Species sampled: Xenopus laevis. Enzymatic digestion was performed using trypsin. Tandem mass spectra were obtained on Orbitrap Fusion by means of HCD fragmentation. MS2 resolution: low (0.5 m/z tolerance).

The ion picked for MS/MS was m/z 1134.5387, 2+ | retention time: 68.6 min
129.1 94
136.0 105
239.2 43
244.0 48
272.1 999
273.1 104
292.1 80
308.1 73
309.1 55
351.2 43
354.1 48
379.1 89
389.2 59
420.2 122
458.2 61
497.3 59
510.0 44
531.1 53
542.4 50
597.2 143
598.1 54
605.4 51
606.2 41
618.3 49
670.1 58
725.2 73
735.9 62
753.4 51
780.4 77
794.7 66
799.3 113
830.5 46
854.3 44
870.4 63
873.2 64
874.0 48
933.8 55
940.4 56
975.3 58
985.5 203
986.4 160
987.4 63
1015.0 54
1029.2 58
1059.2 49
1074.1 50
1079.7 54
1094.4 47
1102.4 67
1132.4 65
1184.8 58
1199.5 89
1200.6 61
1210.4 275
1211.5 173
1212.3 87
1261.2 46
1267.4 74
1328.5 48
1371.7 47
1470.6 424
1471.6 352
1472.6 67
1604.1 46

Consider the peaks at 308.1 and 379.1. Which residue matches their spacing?
The difference is 71.0, which corresponds to alanine (A), residue mass 71.0.

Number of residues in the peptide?
The peptide is 19 residues long.

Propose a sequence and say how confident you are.
SYGAYQQPYPQPYQPLDPR (prob. 99%)

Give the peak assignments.
imm. Y 136.0, y2 272.1, b3 308.1, a4 351.2, b4 379.1, y5 597.2, y5 isotope 598.1, b6 670.1, y6 725.2, y12 2+ 735.9, b7-H2O 780.4, y7-H2O 870.4, y8 985.5, y8 isotope 986.4, y10 1210.4, y10 isotope 1211.5, y12 1470.6, y12 isotope 1471.6